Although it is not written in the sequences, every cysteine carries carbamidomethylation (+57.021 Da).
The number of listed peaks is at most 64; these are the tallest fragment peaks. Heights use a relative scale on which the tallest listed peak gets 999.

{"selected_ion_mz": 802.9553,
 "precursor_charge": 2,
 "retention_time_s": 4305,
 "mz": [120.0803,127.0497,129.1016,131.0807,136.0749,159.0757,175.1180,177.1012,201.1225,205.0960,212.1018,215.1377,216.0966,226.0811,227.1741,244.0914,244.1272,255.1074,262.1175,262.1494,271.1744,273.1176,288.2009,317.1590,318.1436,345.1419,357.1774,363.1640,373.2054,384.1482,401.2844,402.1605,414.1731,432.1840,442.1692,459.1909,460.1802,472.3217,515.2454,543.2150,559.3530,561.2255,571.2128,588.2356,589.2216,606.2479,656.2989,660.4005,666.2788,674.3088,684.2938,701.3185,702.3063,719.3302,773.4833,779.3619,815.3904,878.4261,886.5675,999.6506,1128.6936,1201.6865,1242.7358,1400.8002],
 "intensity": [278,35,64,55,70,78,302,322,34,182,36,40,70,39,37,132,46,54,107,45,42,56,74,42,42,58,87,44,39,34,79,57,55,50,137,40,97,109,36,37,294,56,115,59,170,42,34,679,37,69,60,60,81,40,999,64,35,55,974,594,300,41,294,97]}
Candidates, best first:
#1 GFGTNELLLTSALIR (99%)
PTMs: none; Chemical formula: C72H121N19O22; Monoisotopic mass: 1603.8934 Da; Bonds covered: 13 of 14; Source protein: Annexin (PHATR_44109, B5Y5D4); Protein positions: 272-286; Neutral mass: 1603.896 Da
Assigned peaks: Imm-F at 120.08; int(GT-CO) at 131.08; int(GT) at 159.08; y1 at 175.12; a2 at 177.10; b2 at 205.10; int(LT) at 215.14; int(TN) at 216.10; int(NE-H2O) at 226.08; int(LL) at 227.17; int(NE) at 244.09; int(GTN-H2O) at 255.11; b3 at 262.12; y2-NH3 at 271.17; int(GTN) at 273.12; y2 at 288.20; int(NEL) at 357.18; b4 at 363.16; int(LTSA) at 373.21; y3 at 401.28; int(GTNE) at 402.16; b5-H2O at 459.19; b5-NH3 at 460.18; y4 at 472.32; y5 at 559.35; b6-H2O at 588.24; b6-NH3 at 589.22; b6 at 606.25; y6 at 660.40; b7-H2O at 701.32; b7-NH3 at 702.31; b7 at 719.33; y7 at 773.48; b8-NH3 at 815.39; y8 at 886.57; y9 at 999.65; y10 at 1128.69; y11 at 1242.74; y13 at 1400.80

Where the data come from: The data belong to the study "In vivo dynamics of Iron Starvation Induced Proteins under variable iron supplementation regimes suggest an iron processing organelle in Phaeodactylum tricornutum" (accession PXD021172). Species sampled: Phaeodactylum tricornutum. Recorded for this sample: material: cells. Digested with trypsin. The instrument in this experiment was Q Exactive Plus.